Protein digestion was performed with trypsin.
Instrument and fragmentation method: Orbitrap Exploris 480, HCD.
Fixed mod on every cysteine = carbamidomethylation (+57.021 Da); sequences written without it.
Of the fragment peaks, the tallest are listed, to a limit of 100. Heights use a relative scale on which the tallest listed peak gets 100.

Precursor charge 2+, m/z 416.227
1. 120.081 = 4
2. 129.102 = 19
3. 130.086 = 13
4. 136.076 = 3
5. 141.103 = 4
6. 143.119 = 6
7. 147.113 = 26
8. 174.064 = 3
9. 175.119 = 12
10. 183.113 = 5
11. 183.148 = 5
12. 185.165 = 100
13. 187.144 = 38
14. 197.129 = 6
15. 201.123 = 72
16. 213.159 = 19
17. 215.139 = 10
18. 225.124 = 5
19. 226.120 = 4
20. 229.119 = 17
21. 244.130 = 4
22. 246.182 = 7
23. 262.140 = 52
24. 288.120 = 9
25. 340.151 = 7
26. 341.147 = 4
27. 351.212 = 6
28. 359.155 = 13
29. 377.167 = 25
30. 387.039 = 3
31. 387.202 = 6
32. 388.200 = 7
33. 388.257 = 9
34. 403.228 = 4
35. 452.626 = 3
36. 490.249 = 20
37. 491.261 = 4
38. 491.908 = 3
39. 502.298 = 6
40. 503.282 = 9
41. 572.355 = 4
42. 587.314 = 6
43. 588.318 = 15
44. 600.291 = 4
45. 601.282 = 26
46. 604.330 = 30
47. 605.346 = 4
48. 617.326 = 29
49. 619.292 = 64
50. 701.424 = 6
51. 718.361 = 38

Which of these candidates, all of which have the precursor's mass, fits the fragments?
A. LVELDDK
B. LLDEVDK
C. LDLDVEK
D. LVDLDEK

Best fit: A
Matched fragment ions of the b and y series: 7 for A, 4 for B, 4 for C and 4 for D.

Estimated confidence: confident, 99%
Assigned peaks: y1 at 147.113 | y2 at 262.140 | y3 at 377.167 | y4 at 490.249 | y5 at 619.292 | y6 at 718.361 | b2 at 213.159 | y1-H2O at 129.102 | y1-NH3 at 130.086 | y2-H2O at 244.130 | y3-H2O at 359.155 | y5-H2O at 601.282 | a2 at 185.165 | int VE-CO at 201.123 | int VE at 229.119